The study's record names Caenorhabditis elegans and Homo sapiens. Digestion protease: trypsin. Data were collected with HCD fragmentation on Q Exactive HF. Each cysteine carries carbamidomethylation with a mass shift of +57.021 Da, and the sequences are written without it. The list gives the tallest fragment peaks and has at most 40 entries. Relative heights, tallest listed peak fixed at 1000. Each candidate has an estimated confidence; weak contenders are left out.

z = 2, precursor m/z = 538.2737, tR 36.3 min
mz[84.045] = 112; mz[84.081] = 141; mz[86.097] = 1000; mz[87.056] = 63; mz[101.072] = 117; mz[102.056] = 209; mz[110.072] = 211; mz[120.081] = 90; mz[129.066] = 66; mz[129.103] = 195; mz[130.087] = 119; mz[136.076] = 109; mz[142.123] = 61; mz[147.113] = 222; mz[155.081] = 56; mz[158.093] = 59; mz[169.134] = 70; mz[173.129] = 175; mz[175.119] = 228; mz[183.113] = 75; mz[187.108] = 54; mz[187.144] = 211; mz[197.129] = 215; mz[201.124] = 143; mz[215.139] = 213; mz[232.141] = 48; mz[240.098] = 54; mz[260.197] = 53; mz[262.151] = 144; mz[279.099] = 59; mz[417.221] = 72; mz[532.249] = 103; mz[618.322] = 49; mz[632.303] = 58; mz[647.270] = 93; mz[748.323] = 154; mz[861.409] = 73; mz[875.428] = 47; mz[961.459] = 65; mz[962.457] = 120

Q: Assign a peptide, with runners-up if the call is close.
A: LSEQQLDSR (prob. 0.99)

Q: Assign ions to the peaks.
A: imm(L/I) (86.097), y1 (175.119), imm(E) (102.056), a2 (173.129), y2 (262.151), b2 (201.124), y8 (962.457), imm(Q) (101.072), imm(E-H2O) (84.045), b2-H2O (183.113), y1-NH3 (158.093), y5 (618.322), y7 (875.428)

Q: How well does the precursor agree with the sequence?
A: Compared with the calculated m/z (538.2726), the error amounts to +2.1 ppm.

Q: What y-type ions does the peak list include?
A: y1, y2, y5, y7 and y8.